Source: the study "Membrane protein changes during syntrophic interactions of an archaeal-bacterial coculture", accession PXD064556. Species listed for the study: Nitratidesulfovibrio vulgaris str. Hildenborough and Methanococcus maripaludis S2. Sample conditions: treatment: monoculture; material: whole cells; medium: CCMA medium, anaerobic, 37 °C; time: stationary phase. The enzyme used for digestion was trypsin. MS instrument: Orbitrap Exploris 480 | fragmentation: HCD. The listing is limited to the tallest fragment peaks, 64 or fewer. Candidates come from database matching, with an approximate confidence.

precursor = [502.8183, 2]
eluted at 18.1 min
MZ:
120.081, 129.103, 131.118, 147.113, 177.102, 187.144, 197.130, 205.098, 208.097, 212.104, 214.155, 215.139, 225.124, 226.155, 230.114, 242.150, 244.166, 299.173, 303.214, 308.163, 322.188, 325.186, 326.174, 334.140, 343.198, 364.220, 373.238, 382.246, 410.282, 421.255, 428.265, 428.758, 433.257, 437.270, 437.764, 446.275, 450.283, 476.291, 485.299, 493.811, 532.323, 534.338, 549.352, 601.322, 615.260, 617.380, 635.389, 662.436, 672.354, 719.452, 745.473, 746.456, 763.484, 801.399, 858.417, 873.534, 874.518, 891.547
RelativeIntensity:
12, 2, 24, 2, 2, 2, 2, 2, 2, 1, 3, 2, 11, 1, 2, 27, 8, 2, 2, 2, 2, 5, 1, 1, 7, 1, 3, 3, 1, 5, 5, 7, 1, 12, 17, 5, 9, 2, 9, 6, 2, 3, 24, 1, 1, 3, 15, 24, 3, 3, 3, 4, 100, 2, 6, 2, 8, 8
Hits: {"LQTIVFRK": 0.99}
Mods: none; Chemical formula: C47H81N13O11; Error: +4.2 ppm; Explained intensity: 74%; Bond coverage: 7 of 7; Protein's organism: Methanococcus maripaludis; Precursor neutral mass: 1003.622 Da
What each peak is: imm F (120.081), y(1)-H2O (129.103), y(1) (147.113), TI-CO internal (187.144), TI-H2O internal (197.130), QT-H2O internal (212.104), a(2) (214.155), TI internal (215.139), b(2)-NH3 (225.124), QT internal (230.114), b(2) (242.150), y(2) (303.214), b(3)-H2O (325.186), b(3)-NH3 (326.174), b(3) (343.198), y(6)-H2O 2+ (373.238), y(6) 2+ (382.246), b(7)-NH3 2+ (421.255), y(3)-NH3 (433.257), y(7)-H2O 2+ (437.270), y(7)-NH3 2+ (437.764), y(7) 2+ (446.275), y(3) (450.283), prec-H2O 2+ (493.811), y(4)-NH3 (532.323), y(4) (549.352), y(5) (662.436), y(6)-H2O (745.473), y(6)-NH3 (746.456), y(6) (763.484), y(7)-H2O (873.534), y(7)-NH3 (874.518), y(7) (891.547)
Probably mixed in: FGEAEDIPK, 2+, precursor 503.25. Ions: b(2) (205.098), y(2) (244.166), b(3) (334.140), y(5) (601.322), y(6) (672.354), y(7) (801.399), y(8) (858.417)